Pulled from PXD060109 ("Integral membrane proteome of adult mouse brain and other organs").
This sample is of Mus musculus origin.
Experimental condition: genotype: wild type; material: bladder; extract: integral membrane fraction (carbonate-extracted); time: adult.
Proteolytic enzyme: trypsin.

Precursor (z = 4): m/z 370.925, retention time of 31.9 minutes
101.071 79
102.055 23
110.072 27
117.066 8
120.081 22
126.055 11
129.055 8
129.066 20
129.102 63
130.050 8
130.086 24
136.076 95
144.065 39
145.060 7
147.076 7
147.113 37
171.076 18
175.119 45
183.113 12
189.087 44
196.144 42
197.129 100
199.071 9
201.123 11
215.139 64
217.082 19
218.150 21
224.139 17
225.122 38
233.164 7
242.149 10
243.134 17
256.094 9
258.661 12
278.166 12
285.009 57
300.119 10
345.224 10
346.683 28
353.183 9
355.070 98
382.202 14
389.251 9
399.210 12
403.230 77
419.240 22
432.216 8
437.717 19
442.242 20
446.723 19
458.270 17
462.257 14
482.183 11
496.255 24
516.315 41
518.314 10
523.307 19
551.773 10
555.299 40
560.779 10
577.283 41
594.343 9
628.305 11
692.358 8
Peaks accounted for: 102.055 immonium E; 110.072 immonium H; 175.119 y1; 189.087 a2; 199.071 b2-H2O; 217.082 b2; 256.094 b3-H2O; 346.683 y6++; 382.202 y7++; 399.210 y3; 437.717 y8-H2O++; 446.723 y8++; 496.255 y9++; 551.773 y10-H2O++; 555.299 y5; 560.779 y10++; 692.358 y6
Candidates, best first:
1) DTGSEVEAHGVSHR, 99%
Chemical formula: C59H93N21O24
Explained intensity: 22%
Backbone bonds with an ion: 9 of 13
Source protein: Synemin (Synm, Q70IV5)
Protein positions: 1468-1481
Protein's organism: Mus musculus
Observed mass: 1479.671 Da
Residues whose order the peaks leave open: D1-T2, G3-S4, G10-V11, S12-H13